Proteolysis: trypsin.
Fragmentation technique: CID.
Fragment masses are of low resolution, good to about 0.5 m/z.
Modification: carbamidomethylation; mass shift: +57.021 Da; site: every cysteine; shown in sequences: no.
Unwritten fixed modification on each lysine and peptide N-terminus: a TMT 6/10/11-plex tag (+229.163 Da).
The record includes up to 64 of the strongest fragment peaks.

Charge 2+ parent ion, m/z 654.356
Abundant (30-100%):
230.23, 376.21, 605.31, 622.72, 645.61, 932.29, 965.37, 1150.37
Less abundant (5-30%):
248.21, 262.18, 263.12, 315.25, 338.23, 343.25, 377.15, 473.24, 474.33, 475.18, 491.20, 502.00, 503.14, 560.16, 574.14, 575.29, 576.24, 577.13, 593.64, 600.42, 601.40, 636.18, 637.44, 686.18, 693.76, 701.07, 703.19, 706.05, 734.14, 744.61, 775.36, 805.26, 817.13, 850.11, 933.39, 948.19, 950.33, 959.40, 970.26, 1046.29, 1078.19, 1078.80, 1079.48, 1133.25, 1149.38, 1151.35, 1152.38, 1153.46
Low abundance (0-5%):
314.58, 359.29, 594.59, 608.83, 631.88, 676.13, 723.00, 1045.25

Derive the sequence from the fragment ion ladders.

At charge 2+, a precursor m/z of 654.356 gives a neutral mass of 1306.697 Da.

Beginning at water plus a proton (19.018), read the y ions from the C-terminus:
y1 376.21: +357.19 = K(+229.16)
y2 491.20: +114.99 = D
y3 605.31: +114.11 = N
y4 734.14: +128.83 = E
y5 805.26: +71.12 = A
y6 965.37: +160.11 = C(+57.02)
From: last y ion; to: whole peptide (MH+); difference: 342.33 = L/I with the terminal +229.16

The b series is read from the N-terminus and starts from a proton (1.007):
b1 343.25: +342.24 = L/I with the terminal +229.16
b2 503.14: +159.89 = C(+57.02)
b3 574.14: +71.00 = A
b4 703.19: +129.05 = E
b5 817.13: +113.94 = N
b6 932.29: +115.16 = D
Delta (MH+ - H2O - last b): 357.40 = K(+229.16)

The assignment is ICAENDK, and calculation gives its mass as 1306.696 Da. The steps do not tell L from I, so the letters chosen there are not shown by the ladders.

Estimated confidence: confident
Interpreted peaks:
a1 315.25
b1 343.25
y1 376.21
y1 isotope 377.15
y2-H2O 473.24
y2 491.20
b2 503.14
b3 574.14
y3 605.31
parent-H2O++ 645.61
b4 703.19
y4 734.14
y5 805.26
b5 817.13
b6 932.29
b6 isotope 933.39
y6 965.37